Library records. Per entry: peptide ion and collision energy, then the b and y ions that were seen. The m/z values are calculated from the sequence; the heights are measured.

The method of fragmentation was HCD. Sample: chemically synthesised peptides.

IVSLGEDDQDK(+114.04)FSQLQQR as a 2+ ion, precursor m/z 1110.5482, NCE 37
175.119	49	y(1)
213.160	48	b(2)
300.192	43	b(3)
303.178	27	y(2)
431.236	53	y(3)
544.320	35	y(4)
672.379	31	y(5)
759.411	100	y(6)
906.479	90	y(7)
1148.617	79	y(8)
1263.644	44	y(9)
1391.703	30	y(10)
1506.729	33	y(11)
1621.756	15	y(12)
1807.821	22	y(14)

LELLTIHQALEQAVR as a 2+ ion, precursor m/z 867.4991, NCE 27
175.119	14	y(1)
243.134	19	b(2)
274.187	2	y(2)
345.224	6	y(3)
356.218	32	b(3)
469.302	8	b(4)
473.283	14	y(4)
526.286	19	y(9)++
570.350	16	b(5)
582.828	7	y(10)++
602.326	10	y(5)
633.352	30	y(11)++
683.434	9	b(6)
689.894	22	y(12)++
715.410	13	y(6)
746.436	53	y(13)++
786.447	31	y(7)
810.957	8	y(14)++
820.493	15	b(7)
914.505	43	y(8)
948.551	14	b(8)
1019.588	9	b(9)
1051.564	100	y(9)
1132.672	7	b(10)
1164.648	30	y(10)
1261.715	8	b(11)
1265.696	38	y(11)
1378.780	10	y(12)
1389.774	2	b(12)
1460.811	5	b(13)
1559.879	7	b(14)

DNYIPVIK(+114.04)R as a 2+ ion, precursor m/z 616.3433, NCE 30
175.119	2	y(1)
230.077	35	b(2)
363.735	6	y(5)++
393.140	38	b(3)
417.257	1	y(2)
506.225	3	b(4)
530.341	2	y(3)
629.409	1	y(4)
726.462	100	y(5)
839.546	8	y(6)
1002.609	2	y(7)

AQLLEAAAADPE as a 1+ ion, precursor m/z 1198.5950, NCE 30
200.103	79	b(2)
245.113	66	y(2)
313.187	100	b(3)
360.140	16	y(3)
426.271	34	b(4)
555.314	41	b(5)
626.351	69	b(6)
697.388	74	b(7)
768.425	48	b(8)
839.462	13	b(9)
954.489	11	b(10)

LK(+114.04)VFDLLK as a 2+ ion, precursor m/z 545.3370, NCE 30
147.113	43	y(1)
260.197	24	y(2)
356.229	23	b(2)
373.281	18	y(3)
455.298	12	b(3)
488.308	19	y(4)
488.795	23	y(7)++
635.376	34	y(5)
717.393	14	b(5)
734.445	100	y(6)
830.477	29	b(6)
943.561	14	b(7)
976.583	17	y(7)

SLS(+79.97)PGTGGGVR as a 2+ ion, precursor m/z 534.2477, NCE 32
175.119	12	y(1)
201.123	25	b(2)
273.653	3	y(6)++
331.209	4	y(3)
350.690	42	y(8)++
368.122	15	b(3)
388.230	9	y(4)
445.252	35	y(5)
546.299	77	y(6)
603.321	41	y(7)
700.374	100	y(8)
867.372	9	y(9)

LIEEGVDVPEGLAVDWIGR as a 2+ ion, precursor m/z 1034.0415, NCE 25
175.119	1	y(1)
227.175	3	b(2)
232.140	5	y(2)
345.224	3	y(3)
356.218	3	b(3)
485.261	4	b(4)
531.304	4	y(4)
542.282	3	b(5)
641.350	7	b(6)
646.331	7	y(5)
745.399	4	y(6)
756.377	17	b(7)
816.436	6	y(7)
855.446	27	b(8)
856.436	6	y(16)++
920.957	5	y(17)++
986.542	4	y(9)
1212.637	100	y(11)
1251.647	1	b(12)
1311.706	9	y(12)
1426.733	20	y(13)
1525.801	3	y(14)
1582.822	6	y(15)
1711.865	2	y(16)

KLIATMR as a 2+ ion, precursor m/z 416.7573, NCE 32
175.119	12	y(1)
242.186	5	b(2)
306.159	2	y(2)
355.270	2	b(3)
407.207	7	y(3)
478.244	37	y(4)
591.328	100	y(5)
704.412	62	y(6)